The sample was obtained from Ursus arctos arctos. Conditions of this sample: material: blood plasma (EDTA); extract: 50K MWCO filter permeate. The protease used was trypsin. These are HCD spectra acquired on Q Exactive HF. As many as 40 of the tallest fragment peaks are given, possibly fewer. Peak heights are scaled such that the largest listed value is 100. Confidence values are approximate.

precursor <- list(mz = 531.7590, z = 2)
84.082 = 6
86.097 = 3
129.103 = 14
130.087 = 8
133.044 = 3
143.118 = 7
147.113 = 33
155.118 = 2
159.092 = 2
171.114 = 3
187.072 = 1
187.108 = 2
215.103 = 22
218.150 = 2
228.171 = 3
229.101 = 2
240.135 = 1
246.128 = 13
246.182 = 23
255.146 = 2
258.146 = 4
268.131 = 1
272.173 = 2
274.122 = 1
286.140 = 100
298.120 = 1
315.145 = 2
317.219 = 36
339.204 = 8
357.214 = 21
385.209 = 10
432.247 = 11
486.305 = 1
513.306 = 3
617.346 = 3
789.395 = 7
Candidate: C[Carbamidomethyl]LGDMTLPR
Assignment confidence: probable
PTMs: carbamidomethylation on C1; Formula: C43H75N13O14S2; Mass error: +3.4 ppm; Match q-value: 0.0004; Residues whose order the peaks leave open: C1-L2, G3-D4, T6-L7, P8-R9
Peak identities:
86.097,Imm-L/I
133.044,a1
246.128,a2
255.146,y2-NH3
272.173,y2
274.122,b2
486.305,y4
617.346,y5
789.395,y7